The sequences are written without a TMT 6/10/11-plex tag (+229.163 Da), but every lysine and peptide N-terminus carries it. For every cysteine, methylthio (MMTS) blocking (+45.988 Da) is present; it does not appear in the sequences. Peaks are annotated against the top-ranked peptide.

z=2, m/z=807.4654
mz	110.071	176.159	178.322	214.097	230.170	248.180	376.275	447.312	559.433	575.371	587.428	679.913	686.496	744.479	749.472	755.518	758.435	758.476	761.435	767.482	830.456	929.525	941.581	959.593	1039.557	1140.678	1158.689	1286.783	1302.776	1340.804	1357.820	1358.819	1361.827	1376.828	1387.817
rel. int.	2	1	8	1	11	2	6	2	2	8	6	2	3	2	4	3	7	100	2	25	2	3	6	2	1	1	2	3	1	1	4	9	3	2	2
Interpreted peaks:
| m/z | ion |
|---|---|
| 376.275 | y1+ |
| 447.312 | y2+ |
| 575.371 | y4+ |
| 761.435 | y6+ |
| 587.428 | b1+ |
| 686.496 | b2+ |
| 1039.557 | b5+ |
| 830.456 | y7-H3PO4+ |
| 929.525 | y8-H3PO4+ |
| 755.518 | b3-H3PO4+ |
| 941.581 | b5-H3PO4+ |
| 1140.678 | b8-H3PO4+ |
| 559.433 | a1+ |
| 758.476 | precursor-H3PO4++ |
| 230.170 | intact tag |
Proposed peptides:
- KVS[Phospho]ADGAAK | confident
Mods: phosphorylation on S3; Calculated monoisotopic mass: 1612.9158 Da; Share of listed intensity explained: 65%; Protein: Non-histone chromosomal protein HMG-14 (Hmgn1, P18608); Organism: Mus musculus; Precursor neutral mass: 1612.916 Da

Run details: The sample derives from Mus musculus. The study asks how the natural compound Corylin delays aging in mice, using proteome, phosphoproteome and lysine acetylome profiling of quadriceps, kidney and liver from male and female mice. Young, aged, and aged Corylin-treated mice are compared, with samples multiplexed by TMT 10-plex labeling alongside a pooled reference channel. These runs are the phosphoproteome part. Tissue proteins extracted, trypsin digested, TMT 10-plex labeled and pooled; acetyl-lysine immunoaffinity enrichment, then TiO2 phosphopeptide enrichment of flow-through; 2D nanoLC-MS/MS on Dionex UltiMate 3000 with Orbitrap Fusion Lumos, MS2 quantification. Experimental condition: strain: C57BL/6J; material: quadriceps muscle; extract: TiO2 phosphopeptide enrichment (acetyl-lysine flow-through); sex: female; mixed groups: young, aged, aged + Corylin, pooled reference. Protein cleavage by trypsin. Spectrometer: Orbitrap Fusion Lumos.